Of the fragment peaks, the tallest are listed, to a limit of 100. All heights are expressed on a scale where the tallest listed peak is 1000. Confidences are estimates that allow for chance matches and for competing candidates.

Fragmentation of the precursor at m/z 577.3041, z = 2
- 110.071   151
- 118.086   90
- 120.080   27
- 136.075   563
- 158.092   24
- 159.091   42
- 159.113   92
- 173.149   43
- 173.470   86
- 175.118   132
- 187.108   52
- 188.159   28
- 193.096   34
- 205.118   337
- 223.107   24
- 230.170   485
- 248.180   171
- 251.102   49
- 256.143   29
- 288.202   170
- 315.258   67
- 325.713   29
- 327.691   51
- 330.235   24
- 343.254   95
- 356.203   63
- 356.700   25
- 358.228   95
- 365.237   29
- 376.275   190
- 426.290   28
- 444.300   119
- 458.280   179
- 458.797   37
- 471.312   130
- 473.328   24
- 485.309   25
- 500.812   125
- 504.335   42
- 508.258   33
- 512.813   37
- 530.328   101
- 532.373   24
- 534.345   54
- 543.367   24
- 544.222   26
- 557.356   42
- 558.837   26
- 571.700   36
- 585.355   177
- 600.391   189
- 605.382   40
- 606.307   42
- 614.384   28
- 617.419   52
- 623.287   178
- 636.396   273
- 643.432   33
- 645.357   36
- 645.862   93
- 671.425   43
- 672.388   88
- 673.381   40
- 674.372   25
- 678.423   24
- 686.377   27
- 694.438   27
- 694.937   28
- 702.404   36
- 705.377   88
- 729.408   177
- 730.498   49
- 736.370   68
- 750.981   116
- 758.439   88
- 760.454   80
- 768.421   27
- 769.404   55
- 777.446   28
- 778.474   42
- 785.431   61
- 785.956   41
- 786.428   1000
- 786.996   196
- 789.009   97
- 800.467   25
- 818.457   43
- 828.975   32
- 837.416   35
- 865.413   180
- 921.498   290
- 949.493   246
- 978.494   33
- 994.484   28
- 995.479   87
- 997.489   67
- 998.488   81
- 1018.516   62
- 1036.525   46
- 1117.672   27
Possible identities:
* (tmt)-QINSGGYSV	99%
Mods: a TMT 6/10/11-plex tag on the N-terminus; Calculated mass: 1152.5978 Da; Error: -3.6 ppm; Matched intensity: 43%; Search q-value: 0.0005; Protein: Gamma-glutamyltranspeptidase-like protein (CTHT_0004630, G0RXX5); Organism: Chaetomium thermophilum; Measured neutral mass: 1152.594 Da; Residues whose order the peaks leave open: none
What each peak is: 118.09 y1 | 205.12 y2 | 358.23 b1 | 471.31 b2 | 585.36 b3 | 672.39 b4 | 729.41 b5 | 786.43 b6 | 949.49 b7 | 1036.53 b8 | 187.11 y2-18 | 768.42 b6-18 | 769.40 b6-17 | 1018.52 b8-18 | 330.24 a1 | 557.36 a3 | 758.44 a6 | 921.50 a7 | 136.08 imm. Y | 230.17 cleaved tag

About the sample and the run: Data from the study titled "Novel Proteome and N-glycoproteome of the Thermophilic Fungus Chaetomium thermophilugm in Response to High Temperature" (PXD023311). Origin (species): Thermochaetoides thermophila. Sample details: strain: CGMCC 3.17990; material: mycelium; medium: CCM medium; time: 3 days growth; temperature: 30, 50 and 55 °C mixed in one TMT set; fraction: 1. Digestion enzyme: trypsin. Mass spectrometer: Q Exactive Plus. Fragmentation method: HCD.